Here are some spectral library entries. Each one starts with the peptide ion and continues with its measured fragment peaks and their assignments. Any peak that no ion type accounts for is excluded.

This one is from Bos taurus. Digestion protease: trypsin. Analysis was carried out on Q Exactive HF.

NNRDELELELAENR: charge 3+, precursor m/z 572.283
175.119(8166) (y(1))
245.128(2793) (y(4)^2)
289.162(4980) (y(2))
418.204(3829) (y(3))
489.241(9999) (y(4))
602.326(8689) (y(5))
629.263(3242) (b(5))
714.350(1564) (y(6)-NH3)
731.365(5730) (y(6))
742.347(3768) (b(6))
844.447(3827) (y(7))
871.384(9568) (b(7))
1113.509(3512) (b(9))
Posterior probability: 0.99

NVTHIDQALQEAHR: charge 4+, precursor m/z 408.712
157.133(2668) (internal AL-CO)
173.128(945) (internal VT-CO)
175.119(5932) (y(1))
185.129(942) (internal AL)
186.124(8583) (a(2))
192.110(1861) (y(3)^2)
201.123(980) (internal VT)
239.114(2885) (internal TH)
242.149(1948) (internal LQ)
311.656(4587) (y(5)-H2O^2)
320.662(1855) (y(5)^2)
377.203(3381) (y(6)^2)
383.214(6039) (y(3))
412.722(2341) (y(7)^2)
468.236(2374) (y(8)-NH3^2)
473.575(2176) (y(12)^3)
512.257(9355) (y(4))
616.311(1260) (b(11)-H2O^2)
622.304(2044) (y(5)-H2O)
623.293(5014) (y(5)-NH3)
640.316(9999) (y(5))
753.401(2036) (y(6))
824.434(1106) (y(7))
Posterior probability: 0.99